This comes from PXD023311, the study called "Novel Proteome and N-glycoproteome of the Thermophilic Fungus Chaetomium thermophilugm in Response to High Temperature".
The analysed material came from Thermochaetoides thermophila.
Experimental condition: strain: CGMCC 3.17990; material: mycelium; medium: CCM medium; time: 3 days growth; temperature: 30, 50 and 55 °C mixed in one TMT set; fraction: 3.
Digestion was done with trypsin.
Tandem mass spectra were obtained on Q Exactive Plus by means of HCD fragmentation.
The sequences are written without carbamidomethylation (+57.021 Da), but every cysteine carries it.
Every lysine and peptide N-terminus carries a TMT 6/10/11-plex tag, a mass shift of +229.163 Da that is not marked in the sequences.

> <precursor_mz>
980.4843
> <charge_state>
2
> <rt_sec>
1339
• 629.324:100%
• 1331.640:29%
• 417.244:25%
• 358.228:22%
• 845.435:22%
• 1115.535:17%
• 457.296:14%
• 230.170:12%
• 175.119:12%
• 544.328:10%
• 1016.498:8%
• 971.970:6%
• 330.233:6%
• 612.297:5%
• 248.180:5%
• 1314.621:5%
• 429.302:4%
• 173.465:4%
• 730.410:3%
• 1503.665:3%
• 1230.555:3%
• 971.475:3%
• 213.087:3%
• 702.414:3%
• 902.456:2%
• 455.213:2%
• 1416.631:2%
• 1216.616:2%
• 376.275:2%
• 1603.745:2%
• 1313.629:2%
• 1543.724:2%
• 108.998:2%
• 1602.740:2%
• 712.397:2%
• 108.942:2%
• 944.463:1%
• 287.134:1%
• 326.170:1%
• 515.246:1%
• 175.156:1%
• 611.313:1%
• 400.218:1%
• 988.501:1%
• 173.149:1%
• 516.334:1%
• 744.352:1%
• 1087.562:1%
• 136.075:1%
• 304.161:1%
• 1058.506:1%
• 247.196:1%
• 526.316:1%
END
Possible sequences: {"QVSWDGNVTDPDLER": "firm"}
Formula: C81[13C]4H131N22[15N]O30
Calculated mass: 1958.9537 Da
Matched intensity: 95%
Backbone bonds with an ion: 12 of 14
Protein match: Uncharacterized protein (CTHT_0041310, G0SA80)
Taxon: Chaetomium thermophilum
Measured neutral mass: 1958.954 Da
Assignments: y1 (175.119); DP internal (213.087); cleaved tag (230.170); y2-NH3 (287.134); y2 (304.161); PDL internal (326.170); a1 (330.233); b1 (358.228); y3-NH3 (400.218); y3 (417.244); a2 (429.302); PDLE internal (455.213); b2 (457.296); y4-NH3 (515.246); a3 (516.334); b3-H2O (526.316); b3 (544.328); y5-H2O (611.313); y5-NH3 (612.297); y5 (629.324); a4 (702.414); b4-H2O (712.397); b4 (730.410); y6 (744.352); b5 (845.435); b6 (902.456); y8 (944.463); prec-H2O++ (971.475); prec-NH3++ (971.970); a7 (988.501); b7 (1016.498); y9 (1058.506); y10 (1115.535); b9 (1216.616); y11 (1230.555); b10-H2O (1313.629); b10-NH3 (1314.621); b10 (1331.640); y12 (1416.631); y13 (1503.665); b12 (1543.724); y14 (1602.740); y14 13C (1603.745)